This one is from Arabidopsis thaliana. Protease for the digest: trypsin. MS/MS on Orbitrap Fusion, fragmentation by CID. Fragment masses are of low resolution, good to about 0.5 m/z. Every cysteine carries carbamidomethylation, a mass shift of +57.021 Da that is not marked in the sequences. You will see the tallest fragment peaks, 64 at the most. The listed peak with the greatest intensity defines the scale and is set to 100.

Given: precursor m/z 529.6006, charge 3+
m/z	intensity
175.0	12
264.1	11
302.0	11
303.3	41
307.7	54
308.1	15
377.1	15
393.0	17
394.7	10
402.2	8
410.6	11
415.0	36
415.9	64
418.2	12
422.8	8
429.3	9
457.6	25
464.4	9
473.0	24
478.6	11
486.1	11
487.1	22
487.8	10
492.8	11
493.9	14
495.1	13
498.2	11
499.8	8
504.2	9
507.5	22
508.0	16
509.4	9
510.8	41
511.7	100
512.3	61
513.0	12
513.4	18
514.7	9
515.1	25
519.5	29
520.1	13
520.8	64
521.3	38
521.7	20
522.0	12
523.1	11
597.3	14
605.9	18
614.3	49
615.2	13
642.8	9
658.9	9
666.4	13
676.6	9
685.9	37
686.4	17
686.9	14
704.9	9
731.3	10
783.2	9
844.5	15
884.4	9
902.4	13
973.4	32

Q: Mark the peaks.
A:
- y1 +R, 175.0
- y2 +K, 303.3
- y3 +D, 418.2
- y5 +PV, 614.3
- y5^2, 307.7
- y10^2, 605.9
- y11^2 +C, 685.9
- b3 +SEC, 377.1
- b6 +PKE, 731.3
- b7 +L, 844.5
- b7^2, 422.8
- b8 +E, 973.4
- b8^2, 487.1
- b11^2 +PVD, 642.8
- y5 iso1, 615.2

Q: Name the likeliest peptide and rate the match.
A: SECPKELEPVDKR
Assignment confidence: confident

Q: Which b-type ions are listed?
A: b3, b6, b7, b8 and b11.

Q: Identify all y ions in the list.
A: y1, y2, y3, y5, y10 and y11.

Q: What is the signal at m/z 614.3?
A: The peak at m/z 614.3 comes from y5, that is, the last 5 residues (PVDKR), charge 1+.

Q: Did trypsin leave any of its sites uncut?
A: No cut occurred after K5 and K12, so the count is 2.